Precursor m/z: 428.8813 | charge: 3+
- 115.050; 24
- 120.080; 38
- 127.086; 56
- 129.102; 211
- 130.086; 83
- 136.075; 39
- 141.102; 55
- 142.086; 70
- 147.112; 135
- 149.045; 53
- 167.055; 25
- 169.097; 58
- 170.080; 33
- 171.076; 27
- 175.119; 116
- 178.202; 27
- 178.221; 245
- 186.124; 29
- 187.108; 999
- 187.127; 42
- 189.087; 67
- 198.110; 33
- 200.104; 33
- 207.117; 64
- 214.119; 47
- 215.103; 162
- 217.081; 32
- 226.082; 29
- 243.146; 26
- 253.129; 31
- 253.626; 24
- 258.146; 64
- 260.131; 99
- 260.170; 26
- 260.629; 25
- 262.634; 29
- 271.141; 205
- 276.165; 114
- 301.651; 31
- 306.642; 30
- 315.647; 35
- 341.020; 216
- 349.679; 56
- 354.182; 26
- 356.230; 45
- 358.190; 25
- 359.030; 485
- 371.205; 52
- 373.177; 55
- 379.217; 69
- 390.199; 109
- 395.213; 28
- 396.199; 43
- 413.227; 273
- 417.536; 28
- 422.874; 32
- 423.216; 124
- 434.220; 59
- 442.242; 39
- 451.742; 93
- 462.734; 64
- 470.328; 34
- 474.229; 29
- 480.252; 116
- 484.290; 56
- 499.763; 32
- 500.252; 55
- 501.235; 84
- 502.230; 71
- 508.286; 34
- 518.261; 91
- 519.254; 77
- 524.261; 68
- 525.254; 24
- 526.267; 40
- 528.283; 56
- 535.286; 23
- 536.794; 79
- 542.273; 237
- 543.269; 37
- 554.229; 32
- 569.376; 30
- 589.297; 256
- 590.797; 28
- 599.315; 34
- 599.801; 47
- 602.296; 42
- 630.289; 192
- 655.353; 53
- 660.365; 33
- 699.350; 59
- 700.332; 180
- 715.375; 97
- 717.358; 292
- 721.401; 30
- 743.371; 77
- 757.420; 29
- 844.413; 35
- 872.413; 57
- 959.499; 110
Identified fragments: 175.119 = y_1 +R; 276.165 = y_2 +T; 413.227 = y_3 +H; 207.117 = y_3^2; 542.273 = y_4 +E; 655.353 = y_5 +L; 217.081 = b_2 +SE; 373.177 = b_3 +R; 502.230 = b_4 +E; 630.289 = b_5 +Q; 315.647 = b_5^2; 743.371 = b_6 +L; 872.413 = b_7 +E; 395.213 = y_3-18; 396.199 = y_3-17; 198.110 = y_3-18^2; 524.261 = y_4-18; 262.634 = y_4-18^2; 526.267 = y_8-17^2; 590.797 = y_9-17^2; 306.642 = b_5-18^2; 189.087 = a_2; 474.229 = a_4; 715.375 = a_6; 844.413 = a_7; 422.874 = precursor-18^3
Call: SEREQLEHTR
Confidence: almost certain
Elemental formula: C51H85N19O20
Calculated mass: 1283.6218 Da
Precursor mass error: +0.2 ppm
Backbone bonds with an ion: 8 of 9
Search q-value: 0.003
Protein: Chromodomain-helicase-DNA-binding protein 1 (CHD1, O14646)
Residues: 1439-1448
Species: Homo sapiens
Measured neutral mass: 1283.622 Da
Specificity: one end was not made by the enzyme
Order not shown by the fragments: S1-E2

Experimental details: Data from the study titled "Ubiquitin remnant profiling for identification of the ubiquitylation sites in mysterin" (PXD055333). The sample under study is from Homo sapiens. The sample: strain: HEK293T; material: cells; genotype: mysterin RING finger and ATPase mutant (H4014N/K2426A/K2775A) overexpression; extract: K-ε-GG ubiquitin remnant peptide enrichment. Digest: trypsin. Peptides were fragmented with HCD and the spectra were recorded on Orbitrap Fusion Lumos.